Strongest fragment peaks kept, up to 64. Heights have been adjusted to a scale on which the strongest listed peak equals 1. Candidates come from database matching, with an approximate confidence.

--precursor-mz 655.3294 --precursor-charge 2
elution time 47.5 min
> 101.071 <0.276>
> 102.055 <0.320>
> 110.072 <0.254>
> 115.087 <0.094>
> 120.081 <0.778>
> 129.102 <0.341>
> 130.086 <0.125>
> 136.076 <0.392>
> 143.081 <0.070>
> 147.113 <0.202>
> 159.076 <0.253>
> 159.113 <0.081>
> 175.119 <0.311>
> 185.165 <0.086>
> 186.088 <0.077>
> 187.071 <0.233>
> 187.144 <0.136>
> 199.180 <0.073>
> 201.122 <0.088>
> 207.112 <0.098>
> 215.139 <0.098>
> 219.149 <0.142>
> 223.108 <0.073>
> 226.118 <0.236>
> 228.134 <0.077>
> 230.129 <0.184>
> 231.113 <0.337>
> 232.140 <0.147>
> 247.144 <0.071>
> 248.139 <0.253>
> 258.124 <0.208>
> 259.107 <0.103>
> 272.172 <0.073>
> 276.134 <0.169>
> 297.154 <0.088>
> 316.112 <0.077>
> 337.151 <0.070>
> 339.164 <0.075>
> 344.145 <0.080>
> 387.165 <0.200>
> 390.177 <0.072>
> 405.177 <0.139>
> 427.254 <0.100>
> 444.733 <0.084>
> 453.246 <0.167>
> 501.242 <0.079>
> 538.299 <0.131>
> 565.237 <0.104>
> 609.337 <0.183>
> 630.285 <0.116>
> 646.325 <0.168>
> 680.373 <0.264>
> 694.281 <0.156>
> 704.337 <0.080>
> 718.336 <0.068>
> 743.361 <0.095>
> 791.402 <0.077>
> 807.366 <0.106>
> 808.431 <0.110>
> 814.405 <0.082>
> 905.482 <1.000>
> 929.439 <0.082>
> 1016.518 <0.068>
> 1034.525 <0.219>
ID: QFEPQAASLYR (prob. 0.99)
Modified residues: none
Precursor error: -1.5 ppm
Explained intensity: 61%
Residues the ladder does not order: Q1-F2, S8-Y10
Explained peaks: 101.07 a1 | 102.06 imm E | 115.09 AA-CO internal | 120.08 imm F | 136.08 imm Y | 143.08 AA internal | 159.08 AS internal | 175.12 y1 | 201.12 SL internal | 226.12 PQ internal | 248.14 a2 | 258.12 b2-H2O | 259.11 b2-NH3 | 276.13 b2 | 297.15 PQA internal | 387.17 b3-H2O | 405.18 b3 | 444.73 y8-NH3++ | 453.25 y8++ | 538.30 y4 | 609.34 y5 | 630.29 b5 | 646.33 precursor-H2O++ | 680.37 y6 | 791.40 y7-NH3 | 808.43 y7 | 905.48 y8 | 1016.52 y9-H2O | 1034.53 y9

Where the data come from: The sample under study is from Drosophila melanogaster. The enzyme used for digestion was trypsin. Acquired on Q Exactive with HCD.